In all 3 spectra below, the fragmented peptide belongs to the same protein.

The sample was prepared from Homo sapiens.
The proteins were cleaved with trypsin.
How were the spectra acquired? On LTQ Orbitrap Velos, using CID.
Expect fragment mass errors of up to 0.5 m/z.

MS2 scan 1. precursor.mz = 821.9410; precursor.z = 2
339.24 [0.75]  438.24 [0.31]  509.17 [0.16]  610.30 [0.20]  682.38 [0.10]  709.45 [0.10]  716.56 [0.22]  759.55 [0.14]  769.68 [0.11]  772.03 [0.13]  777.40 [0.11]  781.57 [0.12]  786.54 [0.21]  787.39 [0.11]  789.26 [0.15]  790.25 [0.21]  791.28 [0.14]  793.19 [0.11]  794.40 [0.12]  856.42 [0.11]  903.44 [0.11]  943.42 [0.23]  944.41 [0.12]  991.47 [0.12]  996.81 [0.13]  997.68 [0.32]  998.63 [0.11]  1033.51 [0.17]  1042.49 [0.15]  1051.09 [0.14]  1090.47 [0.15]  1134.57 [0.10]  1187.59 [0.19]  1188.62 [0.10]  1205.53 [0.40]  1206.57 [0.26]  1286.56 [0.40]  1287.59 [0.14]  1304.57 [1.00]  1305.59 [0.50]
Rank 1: TLSGLEVSM(+15.99)VTAVPGR(+10.01) (prob. 99%)
Peak annotations:
339.24 → y3
438.24 → y4
509.17 → y5
610.30 → y6
682.38 → b7-H2O
709.45 → y7
787.39 → b8
856.42 → y8
943.42 → y9
944.41 → y9+i
1033.51 → b10
1042.49 → y10
1134.57 → b11
1187.59 → b12-H2O
1188.62 → b12-H2O+i
1205.53 → b12
1206.57 → b12+i
1286.56 → b13-H2O
1287.59 → b13-H2O+i
1304.57 → b13
1305.59 → b13+i

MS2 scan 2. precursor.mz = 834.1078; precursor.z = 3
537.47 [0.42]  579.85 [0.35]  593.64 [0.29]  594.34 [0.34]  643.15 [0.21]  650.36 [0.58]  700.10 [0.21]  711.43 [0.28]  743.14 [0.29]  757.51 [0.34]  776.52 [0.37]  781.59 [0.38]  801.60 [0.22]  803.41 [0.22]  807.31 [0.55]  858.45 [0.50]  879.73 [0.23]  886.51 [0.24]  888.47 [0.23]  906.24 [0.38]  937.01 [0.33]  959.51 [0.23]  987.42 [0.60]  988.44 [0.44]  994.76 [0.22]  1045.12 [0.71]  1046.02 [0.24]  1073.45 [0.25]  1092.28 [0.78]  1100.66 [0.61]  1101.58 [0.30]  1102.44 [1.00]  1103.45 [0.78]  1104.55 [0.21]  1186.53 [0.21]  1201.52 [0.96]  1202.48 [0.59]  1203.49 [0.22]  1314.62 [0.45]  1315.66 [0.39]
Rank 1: LGIQTDDK(+8.01)GHIIVDEFQNTNVK(+8.01) (prob. 99%)
Peak annotations:
537.47 → b10²⁺
593.64 → b11²⁺
650.36 → b12²⁺
700.10 → b13²⁺
711.43 → y6
757.51 → b14²⁺
858.45 → y7
879.73 → y15²⁺
886.51 → b16-H2O²⁺
937.01 → y16²⁺
959.51 → b17²⁺
987.42 → y8
988.44 → y8+i
994.76 → y17²⁺
1045.12 → y18²⁺
1073.45 → b10
1102.44 → y9
1103.45 → y9+i
1186.53 → b11
1201.52 → y10
1202.48 → y10+i
1314.62 → y11
1315.66 → y11+i

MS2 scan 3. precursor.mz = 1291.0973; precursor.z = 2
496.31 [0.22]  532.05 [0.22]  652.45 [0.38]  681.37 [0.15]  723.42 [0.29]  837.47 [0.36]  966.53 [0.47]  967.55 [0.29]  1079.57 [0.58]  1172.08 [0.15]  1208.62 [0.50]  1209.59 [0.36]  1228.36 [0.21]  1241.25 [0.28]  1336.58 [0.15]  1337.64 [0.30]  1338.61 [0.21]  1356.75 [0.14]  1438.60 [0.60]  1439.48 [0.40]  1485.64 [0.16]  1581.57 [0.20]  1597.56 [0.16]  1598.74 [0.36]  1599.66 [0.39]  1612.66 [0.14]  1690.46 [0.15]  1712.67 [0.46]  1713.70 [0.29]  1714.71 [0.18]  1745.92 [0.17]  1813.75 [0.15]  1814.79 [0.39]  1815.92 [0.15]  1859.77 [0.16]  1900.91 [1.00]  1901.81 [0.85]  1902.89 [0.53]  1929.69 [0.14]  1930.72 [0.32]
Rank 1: SFDSMISTNC(+57.02)TEELENAGVEVLK(+8.01) (prob. 99%)
Peak annotations:
496.31 → y4
652.45 → y6
681.37 → b6
723.42 → y7
837.47 → y8
966.53 → y9
967.55 → y9+i
1079.57 → y10
1208.62 → y11
1209.59 → y11+i
1337.64 → y12
1338.61 → y12+i
1438.60 → y13
1439.48 → y13+i
1485.64 → b13-NH3
1597.56 → b14-H2O
1598.74 → y14
1599.66 → y14+i
1712.67 → y15
1713.70 → y15+i
1813.75 → y16
1900.91 → y17
1901.81 → y17+i
1929.69 → b17

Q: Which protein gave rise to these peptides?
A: Glutathione reductase, mitochondrial (GSR, P00390).

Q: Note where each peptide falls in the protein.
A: SFDSMISTNCTEELENAGVEVLK (269-291), TLSGLEVSMVTAVPGR (301-316), LGIQTDDKGHIIVDEFQNTNVK (347-368).

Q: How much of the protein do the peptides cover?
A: 12% of the sequence (61 out of 522 residues).